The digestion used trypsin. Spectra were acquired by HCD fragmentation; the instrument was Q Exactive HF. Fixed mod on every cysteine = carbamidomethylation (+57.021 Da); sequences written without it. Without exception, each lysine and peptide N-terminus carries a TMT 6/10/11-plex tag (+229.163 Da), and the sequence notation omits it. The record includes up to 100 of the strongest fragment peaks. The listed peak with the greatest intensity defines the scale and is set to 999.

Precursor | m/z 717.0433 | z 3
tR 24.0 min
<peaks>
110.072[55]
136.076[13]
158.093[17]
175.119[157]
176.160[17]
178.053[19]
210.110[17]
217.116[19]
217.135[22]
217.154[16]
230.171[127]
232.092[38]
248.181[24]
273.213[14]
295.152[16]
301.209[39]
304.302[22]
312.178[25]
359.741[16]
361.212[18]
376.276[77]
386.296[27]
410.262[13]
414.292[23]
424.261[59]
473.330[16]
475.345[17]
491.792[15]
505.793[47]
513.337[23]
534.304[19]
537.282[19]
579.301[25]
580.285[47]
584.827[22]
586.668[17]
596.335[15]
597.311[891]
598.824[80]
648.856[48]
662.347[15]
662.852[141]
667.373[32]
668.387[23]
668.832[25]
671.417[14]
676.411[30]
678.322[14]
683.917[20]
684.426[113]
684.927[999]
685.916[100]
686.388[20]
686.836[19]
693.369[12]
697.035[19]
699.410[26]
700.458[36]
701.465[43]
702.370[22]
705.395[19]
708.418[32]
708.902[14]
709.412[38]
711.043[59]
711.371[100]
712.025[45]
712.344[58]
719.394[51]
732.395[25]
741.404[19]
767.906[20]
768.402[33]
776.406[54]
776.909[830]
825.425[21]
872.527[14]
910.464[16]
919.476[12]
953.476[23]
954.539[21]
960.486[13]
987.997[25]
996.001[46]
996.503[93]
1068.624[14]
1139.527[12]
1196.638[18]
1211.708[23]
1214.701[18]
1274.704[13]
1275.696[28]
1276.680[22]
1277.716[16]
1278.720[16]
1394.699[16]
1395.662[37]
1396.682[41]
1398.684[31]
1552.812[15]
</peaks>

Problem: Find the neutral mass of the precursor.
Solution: Using (m/z − 1.00728) × 3, the mass is 2148.108 Da.

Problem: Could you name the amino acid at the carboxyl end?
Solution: Arginine (R).

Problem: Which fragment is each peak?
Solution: 175.119: y1 +R | 312.178: y2 +H | 597.311: y5 +PST | 712.344: y6 +D | 825.425: y7 +I | 953.476: y8 +Q | 361.212: b1 +M | 359.741: b2²⁺ +K | 424.261: b3²⁺ +E | 505.793: b4²⁺ +Y | 534.304: b5²⁺ +G | 1196.638: b6 +E | 598.824: b6²⁺ | 662.852: b7²⁺ +Q | 719.394: b8²⁺ +I | 1552.812: b9 +D | 776.909: b9²⁺ | 919.476: b12²⁺ +PST | 987.997: b13²⁺ +H | 158.093: y1-NH3 | 295.152: y2-NH3 | 579.301: y5-H2O | 580.285: y5-NH3 | 700.458: b2-H2O | 767.906: b9-H2O²⁺ | 768.402: b9-NH3²⁺ | 910.464: b12-H2O²⁺ | 711.043: p-H2O³⁺ | 711.371: p-NH3³⁺ | 110.072: imm. H | 136.076: imm. Y | 230.171: tag ion

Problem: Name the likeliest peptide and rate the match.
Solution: MKEYGEQIDPSTHR
Match confidence: 0.99
Could also be: none found

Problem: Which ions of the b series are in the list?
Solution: b1, b2, b3, b4, b5, b6, b7, b8, b9, b12 and b13.

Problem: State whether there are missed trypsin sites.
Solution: The peptide has 1, after K2.

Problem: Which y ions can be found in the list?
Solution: y1, y2, y5, y6, y7 and y8.

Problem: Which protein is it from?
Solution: Canopy FGF signaling regulator 2 (Cnpy2, F7F9V5), residues 89 to 102.